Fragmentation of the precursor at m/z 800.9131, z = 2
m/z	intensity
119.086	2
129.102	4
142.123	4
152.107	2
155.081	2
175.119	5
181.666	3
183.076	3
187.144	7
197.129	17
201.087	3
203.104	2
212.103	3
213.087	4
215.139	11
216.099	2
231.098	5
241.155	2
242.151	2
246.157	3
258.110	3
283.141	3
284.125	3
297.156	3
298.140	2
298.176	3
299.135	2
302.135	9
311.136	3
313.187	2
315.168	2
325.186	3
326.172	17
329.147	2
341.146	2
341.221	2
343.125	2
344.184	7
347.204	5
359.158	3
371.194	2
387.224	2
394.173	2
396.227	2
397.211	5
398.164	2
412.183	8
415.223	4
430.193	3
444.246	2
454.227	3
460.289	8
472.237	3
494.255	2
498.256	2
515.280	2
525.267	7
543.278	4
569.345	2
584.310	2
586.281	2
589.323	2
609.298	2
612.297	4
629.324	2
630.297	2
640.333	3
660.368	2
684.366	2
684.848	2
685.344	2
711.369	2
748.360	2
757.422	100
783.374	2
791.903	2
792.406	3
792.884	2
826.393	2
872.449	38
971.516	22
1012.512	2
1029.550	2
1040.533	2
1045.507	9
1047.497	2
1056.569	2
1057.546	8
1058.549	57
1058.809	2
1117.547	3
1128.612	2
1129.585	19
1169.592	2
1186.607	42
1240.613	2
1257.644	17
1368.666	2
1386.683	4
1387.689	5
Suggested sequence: LTEAGASVDPAELTAR (99%)
PTMs: none | Chemical formula: C67H113N19O26 | Monoisotopic mass: 1599.8104 Da | Precursor mass error: +0.8 ppm | Bond coverage: 13 of 15 | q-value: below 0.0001 | Protein match: Long-chain-fatty-acid--CoA ligase FadD15 (fadD15, O53521) | Species: Mycobacterium tuberculosis
Peak assignments: y1 at 175.119, y2 at 246.157, y3 at 347.204, y4 at 460.289, y6 at 660.368, y7 at 757.422, y8 at 872.449, y9 at 971.516, y10 at 1058.549, y11 at 1129.585, y12 at 1186.607, y13 at 1257.644, y13^2 at 629.324, y14 at 1386.683, b2 at 215.139, b3 at 344.184, b4 at 415.223, b5 at 472.237, b6 at 543.278, y10-18 at 1040.533, y13-17 at 1240.613, y14-18 at 1368.666, y14-18^2 at 684.848, b2-18 at 197.129, b3-18 at 326.172, b4-18 at 397.211, b5-18 at 454.227, b6-18 at 525.267, b7-18 at 612.297, b8-18 at 711.369, b9-18 at 826.393, a2 at 187.144, a4 at 387.224, a5 at 444.246, a6 at 515.280, parent-18^2 at 791.903, parent-17^2 at 792.406, internal-EA-18 at 183.076, internal-EA at 201.087, internal-TE-28 at 203.104, internal-DP at 213.087, internal-GAS at 216.099, internal-TE at 231.098, internal-EAG at 258.110, internal-DPA at 284.125, internal-PAE at 298.140, internal-TEA at 302.135, internal-GASV at 315.168, internal-EAGA at 329.147, internal-TEAG at 359.158, y14-18^2 isotope at 685.344, y14 isotope at 1387.689

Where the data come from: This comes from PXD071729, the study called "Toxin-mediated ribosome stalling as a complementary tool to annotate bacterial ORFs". The sample comes from Mycobacterium tuberculosis H37Rv. The protease here was trypsin. Measurements were performed with Orbitrap Eclipse as the instrument.